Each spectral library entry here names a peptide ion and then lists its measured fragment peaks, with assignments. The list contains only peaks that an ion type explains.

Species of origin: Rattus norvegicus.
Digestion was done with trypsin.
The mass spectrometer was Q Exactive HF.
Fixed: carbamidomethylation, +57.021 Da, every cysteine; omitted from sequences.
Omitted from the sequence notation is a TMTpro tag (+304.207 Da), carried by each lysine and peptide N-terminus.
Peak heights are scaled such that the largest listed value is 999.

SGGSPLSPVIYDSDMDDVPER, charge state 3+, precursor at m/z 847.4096
136.0756 (126) = immonium Y
169.1334 (385) = int(PV-CO)
175.1188 (239) = y1
185.0919 (55) = int(SP)
197.1283 (345) = int(PV)
280.1655 (164) = int(SPL-H2O)
284.1604 (104) = int(SPV)
298.1761 (78) = int(SPL)
310.2125 (108) = int(PVI)
384.1877 (136) = y3-NH3
392.2465 (60) = b1
401.2141 (719) = y3
500.2827 (506) = y4
506.2891 (96) = b3
565.3264 (109) = a4
575.3108 (313) = b4-H2O
588.3034 (45) = int(PVIYD)
593.3214 (965) = b4
615.3098 (232) = y5
672.3634 (135) = b5-H2O
690.3734 (182) = b5
730.3369 (116) = y6
775.4637 (179) = a6
803.4581 (586) = b6
861.3774 (284) = y7
862.4946 (160) = a7
872.4793 (651) = b7-H2O
890.4900 (999) = b7
969.5319 (185) = b8-H2O
976.4043 (130) = y8
987.5414 (132) = b8
1058.6169 (58) = a9
1063.4359 (422) = y9
1068.6002 (49) = b9-H2O
1086.6117 (343) = b9
1160.4485 (50) = y10-H2O
1178.4631 (416) = y10
1199.6956 (100) = b10
1323.5150 (54) = y11-H2O
1341.5266 (583) = y11
1454.6108 (273) = y12
1553.6793 (55) = y13
1650.7311 (112) = y14
Probability: 99%